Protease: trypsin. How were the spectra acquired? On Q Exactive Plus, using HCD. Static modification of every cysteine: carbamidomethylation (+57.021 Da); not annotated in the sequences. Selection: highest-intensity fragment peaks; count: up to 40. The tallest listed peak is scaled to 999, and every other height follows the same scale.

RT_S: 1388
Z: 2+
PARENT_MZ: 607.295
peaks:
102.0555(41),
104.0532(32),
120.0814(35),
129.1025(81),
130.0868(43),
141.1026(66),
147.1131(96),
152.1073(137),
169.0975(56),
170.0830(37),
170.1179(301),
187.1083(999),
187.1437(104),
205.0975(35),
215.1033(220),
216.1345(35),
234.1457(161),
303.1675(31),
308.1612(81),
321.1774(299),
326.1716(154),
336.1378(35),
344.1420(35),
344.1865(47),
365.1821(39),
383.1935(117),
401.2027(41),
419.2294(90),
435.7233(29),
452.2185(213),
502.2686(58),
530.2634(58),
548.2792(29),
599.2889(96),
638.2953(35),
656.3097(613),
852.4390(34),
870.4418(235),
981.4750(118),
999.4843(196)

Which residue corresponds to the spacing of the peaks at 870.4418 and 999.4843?
The residue mass of glutamate (E) is 129.0426, which matches the gap of 129.0425.

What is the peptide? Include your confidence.
DVEK(+86.04)GFMSSK (good, 90%)

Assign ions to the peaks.
187.1083 [a2]; 656.3097 [y6]; 321.1774 [y3]; 870.4418 [y7]; 215.1033 [b2]; 452.2185 [y4]; 999.4843 [y8]; 234.1457 [y2]; 981.4750 [y8-H2O]; 383.1935 [int. EK(+86.04)G-H2O]; 147.1131 [y1]; 599.2889 [y5]; 419.2294 [int. K(+86.04)GF]; 129.1025 [y1-H2O]; 130.0868 [y1-NH3]; 401.2027 [int. EK(+86.04)G]; 102.0555 [imm. E]; 205.0975 [int. GF]; 216.1345 [y2-H2O]; 120.0814 [imm. F]; 344.1420 [b3]; 638.2953 [y6-H2O]; 336.1378 [int. GFM]; 852.4390 [y7-H2O]; 104.0532 [imm. M]; 303.1675 [y3-H2O]; 435.7233 [y7²⁺]

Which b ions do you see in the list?
b2 and b3.

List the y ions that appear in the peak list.
y1, y2, y3, y4, y5, y6, y7 and y8.

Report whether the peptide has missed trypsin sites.
No.

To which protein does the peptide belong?
Dynamin-1 (Dnm1, P39053), residues 574 to 583 (other genes whose proteins hold it: 1).